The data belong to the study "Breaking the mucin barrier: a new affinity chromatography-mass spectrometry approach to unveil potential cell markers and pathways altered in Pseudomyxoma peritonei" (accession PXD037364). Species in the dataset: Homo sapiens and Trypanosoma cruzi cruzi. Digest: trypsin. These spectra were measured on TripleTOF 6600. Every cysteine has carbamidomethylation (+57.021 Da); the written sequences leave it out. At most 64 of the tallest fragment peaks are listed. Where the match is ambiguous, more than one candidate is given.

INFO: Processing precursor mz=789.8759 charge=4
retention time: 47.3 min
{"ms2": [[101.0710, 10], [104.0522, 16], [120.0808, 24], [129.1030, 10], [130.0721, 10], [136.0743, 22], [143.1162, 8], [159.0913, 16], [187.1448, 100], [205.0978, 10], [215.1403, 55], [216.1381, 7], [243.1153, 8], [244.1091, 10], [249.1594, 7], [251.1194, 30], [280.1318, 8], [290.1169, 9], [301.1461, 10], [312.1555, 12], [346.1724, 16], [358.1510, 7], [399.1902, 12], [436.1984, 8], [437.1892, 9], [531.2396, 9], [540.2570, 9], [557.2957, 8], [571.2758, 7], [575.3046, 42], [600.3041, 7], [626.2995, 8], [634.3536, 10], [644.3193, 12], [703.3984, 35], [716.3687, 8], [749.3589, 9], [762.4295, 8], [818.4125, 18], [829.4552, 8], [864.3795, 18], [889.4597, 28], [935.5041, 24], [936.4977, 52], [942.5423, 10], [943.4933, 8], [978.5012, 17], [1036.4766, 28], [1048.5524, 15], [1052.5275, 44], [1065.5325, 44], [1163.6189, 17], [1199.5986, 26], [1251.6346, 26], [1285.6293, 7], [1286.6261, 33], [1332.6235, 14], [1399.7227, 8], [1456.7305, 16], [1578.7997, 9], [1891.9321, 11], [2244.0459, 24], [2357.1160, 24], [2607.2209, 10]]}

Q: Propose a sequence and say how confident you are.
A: TLMFGSYLDDEKNWGLSFYADKPETTK
How sure: 99%
Not ruled out: none found

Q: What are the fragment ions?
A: immonium M 104.0522; immonium F 120.0808; y1-H2O 129.1030; immonium Y 136.0743; immonium W 159.0913; a2 187.1448; internal-FG 205.0978; b2 215.1403; internal-WG 244.1091; internal-NWG 358.1510; y5-H2O 557.2957; y5 575.3046; y10^2 600.3041; y6 703.3984; y7 818.4125; y8 889.4597; y9 1052.5275; y10 1199.5986; y11 1286.6261; y23^2 1332.6235; y12 1399.7227; y13 1456.7305; y19 2244.0459; y20 2357.1160; y22 2607.2209

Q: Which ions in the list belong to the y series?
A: y5, y6, y7, y8, y9, y10, y11, y12, y13, y19, y20, y22 and y23.